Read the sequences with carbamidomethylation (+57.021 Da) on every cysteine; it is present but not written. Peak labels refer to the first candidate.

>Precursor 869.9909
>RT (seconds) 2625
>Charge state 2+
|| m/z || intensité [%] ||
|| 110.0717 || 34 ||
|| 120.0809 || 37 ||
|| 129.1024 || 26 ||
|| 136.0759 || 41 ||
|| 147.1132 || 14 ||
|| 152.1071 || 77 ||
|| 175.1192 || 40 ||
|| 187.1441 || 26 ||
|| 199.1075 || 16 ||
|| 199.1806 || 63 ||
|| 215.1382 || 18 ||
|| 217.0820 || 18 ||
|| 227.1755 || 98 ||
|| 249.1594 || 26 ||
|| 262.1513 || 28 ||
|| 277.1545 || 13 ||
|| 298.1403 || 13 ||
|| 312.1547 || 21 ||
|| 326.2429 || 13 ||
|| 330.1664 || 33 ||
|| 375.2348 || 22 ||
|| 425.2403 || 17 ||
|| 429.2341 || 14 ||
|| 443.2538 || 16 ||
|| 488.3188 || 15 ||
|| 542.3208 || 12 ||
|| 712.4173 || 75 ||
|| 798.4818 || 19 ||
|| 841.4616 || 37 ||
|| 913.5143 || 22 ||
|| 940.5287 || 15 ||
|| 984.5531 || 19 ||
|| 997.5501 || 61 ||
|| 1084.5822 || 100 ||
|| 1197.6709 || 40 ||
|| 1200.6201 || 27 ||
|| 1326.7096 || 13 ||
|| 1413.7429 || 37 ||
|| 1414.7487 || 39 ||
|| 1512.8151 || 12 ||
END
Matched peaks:
ion	m/z
y1 +R	175.1192
y5	712.4173
y6 +E	841.4616
y7 +V	940.5287
y8 +G	997.5501
y9 +S	1084.5822
y10 +L	1197.6709
y11 +E	1326.7096
y12 +S	1413.7429
y13 +V	1512.8151
b2 +LL	227.1755
b3 +V	326.2429
b5 +SE	542.3208
a2	199.1806
internal SE	217.0820
internal SEL-H2O	312.1547
internal SEL	330.1664
internal LVSE	429.2341
y12 isotope	1414.7487
Putative peptide: LLVSELSGVEPK[Crotonyl]MLR (prob. 99%)
Bond coverage: 10 of 14
Species: Escherichia coli

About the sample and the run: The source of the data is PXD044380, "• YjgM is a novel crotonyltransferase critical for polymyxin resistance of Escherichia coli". The sample was prepared from Escherichia coli. Digestion: trypsin. These are HCD spectra acquired on Q Exactive.